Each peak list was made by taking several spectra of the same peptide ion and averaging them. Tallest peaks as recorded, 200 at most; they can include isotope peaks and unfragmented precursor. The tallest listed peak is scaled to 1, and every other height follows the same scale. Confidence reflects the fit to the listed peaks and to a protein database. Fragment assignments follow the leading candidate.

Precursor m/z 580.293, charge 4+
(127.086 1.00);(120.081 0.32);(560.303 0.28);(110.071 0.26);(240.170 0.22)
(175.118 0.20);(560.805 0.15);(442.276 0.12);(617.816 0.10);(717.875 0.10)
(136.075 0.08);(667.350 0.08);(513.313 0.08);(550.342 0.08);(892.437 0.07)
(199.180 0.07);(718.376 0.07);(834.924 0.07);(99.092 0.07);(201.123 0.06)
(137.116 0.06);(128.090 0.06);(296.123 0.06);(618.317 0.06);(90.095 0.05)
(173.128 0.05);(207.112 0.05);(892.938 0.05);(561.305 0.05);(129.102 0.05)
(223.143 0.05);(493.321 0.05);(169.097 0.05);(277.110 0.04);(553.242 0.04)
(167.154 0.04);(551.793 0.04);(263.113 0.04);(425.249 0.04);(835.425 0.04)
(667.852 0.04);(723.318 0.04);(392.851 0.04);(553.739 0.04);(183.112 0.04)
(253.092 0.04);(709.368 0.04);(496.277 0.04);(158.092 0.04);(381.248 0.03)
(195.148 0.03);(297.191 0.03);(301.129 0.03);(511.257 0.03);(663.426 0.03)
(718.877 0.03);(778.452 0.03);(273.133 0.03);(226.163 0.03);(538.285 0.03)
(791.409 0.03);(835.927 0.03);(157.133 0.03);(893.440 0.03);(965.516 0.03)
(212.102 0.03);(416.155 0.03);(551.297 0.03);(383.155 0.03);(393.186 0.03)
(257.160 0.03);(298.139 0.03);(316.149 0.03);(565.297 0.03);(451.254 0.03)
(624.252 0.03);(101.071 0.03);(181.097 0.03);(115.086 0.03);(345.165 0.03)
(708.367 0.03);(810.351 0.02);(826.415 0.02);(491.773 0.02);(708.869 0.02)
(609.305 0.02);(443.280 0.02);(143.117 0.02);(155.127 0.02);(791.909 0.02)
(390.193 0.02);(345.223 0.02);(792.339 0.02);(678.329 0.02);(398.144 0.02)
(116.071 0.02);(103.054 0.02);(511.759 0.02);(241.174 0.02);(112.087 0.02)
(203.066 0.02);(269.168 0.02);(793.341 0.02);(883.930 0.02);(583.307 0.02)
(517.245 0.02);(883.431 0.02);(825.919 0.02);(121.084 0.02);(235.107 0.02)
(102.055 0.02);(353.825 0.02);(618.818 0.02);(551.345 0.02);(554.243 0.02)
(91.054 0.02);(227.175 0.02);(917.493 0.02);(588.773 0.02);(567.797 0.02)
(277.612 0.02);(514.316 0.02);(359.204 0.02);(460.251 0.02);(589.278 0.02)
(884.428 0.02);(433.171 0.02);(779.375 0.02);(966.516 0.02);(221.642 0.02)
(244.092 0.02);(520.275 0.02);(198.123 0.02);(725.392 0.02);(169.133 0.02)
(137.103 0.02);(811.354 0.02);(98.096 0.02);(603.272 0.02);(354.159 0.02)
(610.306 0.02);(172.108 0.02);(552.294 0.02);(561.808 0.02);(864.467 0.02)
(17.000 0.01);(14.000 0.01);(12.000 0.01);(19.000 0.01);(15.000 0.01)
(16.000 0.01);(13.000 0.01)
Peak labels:
b2 +HY	301.13
b3 +D	416.16
b4++ +H	277.11
b5 +A	624.25
b6 +V	723.32
b3-H2O	398.14
a2	273.13
imm(H)	110.07
imm(Y)	136.08
b4++ isotope	277.61
ID: HYDHAVS[+56.0262]PMDVALDIGPGLAK[+56.0262]
ID confidence: 0.90
PTMs: propionylation on S7 and propionylation on K21
Chemical formula: C104H160N26O32S
Monoisotopic mass: 2317.1413 Da
Share of listed intensity explained: 8%
Backbone bonds with an ion: 5 of 20
Order not shown by the fragments: H1-Y2, S7-K21

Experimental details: Sample source (organism): Escherichia coli. These are HCD spectra.